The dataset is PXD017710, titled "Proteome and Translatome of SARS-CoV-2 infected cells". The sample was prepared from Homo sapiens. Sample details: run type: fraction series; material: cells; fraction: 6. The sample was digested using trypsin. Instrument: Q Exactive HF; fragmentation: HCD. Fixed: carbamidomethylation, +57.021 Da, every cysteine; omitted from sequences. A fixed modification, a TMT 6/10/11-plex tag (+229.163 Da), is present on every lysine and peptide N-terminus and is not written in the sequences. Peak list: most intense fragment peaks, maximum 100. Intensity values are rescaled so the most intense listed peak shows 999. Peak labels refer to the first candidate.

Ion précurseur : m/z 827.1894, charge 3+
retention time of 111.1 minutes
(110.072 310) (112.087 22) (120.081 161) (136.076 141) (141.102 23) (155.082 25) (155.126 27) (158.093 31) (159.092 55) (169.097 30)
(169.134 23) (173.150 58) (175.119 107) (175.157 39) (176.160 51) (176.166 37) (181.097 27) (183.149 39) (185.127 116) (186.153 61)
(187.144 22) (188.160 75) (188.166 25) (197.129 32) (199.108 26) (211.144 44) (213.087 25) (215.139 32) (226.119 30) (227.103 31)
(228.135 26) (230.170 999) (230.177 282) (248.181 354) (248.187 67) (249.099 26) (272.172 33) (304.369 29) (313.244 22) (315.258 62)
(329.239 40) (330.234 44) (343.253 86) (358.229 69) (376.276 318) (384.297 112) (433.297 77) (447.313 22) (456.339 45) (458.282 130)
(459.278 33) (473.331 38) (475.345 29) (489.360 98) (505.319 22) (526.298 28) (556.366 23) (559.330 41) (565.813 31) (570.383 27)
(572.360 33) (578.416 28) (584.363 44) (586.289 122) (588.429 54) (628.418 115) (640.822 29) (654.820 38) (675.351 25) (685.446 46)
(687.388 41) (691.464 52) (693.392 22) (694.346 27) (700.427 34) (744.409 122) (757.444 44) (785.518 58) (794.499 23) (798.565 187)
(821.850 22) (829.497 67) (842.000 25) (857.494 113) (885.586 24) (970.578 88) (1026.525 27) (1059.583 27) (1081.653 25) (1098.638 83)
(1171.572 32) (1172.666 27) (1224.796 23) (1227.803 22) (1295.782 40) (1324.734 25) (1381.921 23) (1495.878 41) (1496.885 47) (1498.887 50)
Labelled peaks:
376.276,y1+
489.360,y2+
588.429,y3+
798.565,y5+
578.416,y6++
1381.921,y8+
691.464,y8++
343.253,b1+
458.282,b2+
559.330,b3+
687.388,b4+
744.409,b5+
857.494,b6+
970.578,b7+
1098.638,b8+
1324.734,b10+
315.258,a1+
829.497,a6+
584.363,internal-PEK
794.499,internal-PEKPI
230.170,intact tag
Leading candidate: LDTQGLLQPEKPIVLK
Certainty: confident, 99%
Runners-up: none
Modified residues: only the fixed ones
Precursor mass error: +2.8 ppm
Share of listed intensity explained: 39%
Bonds covered: 13 of 15
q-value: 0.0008
Protein: Cytochrome P450 3A5 (CYP3A5, P20815)
Position in protein: 476-491
Neutral mass: 2478.546 Da
Order not fixed by the main ion series: P9-E10, P12-I13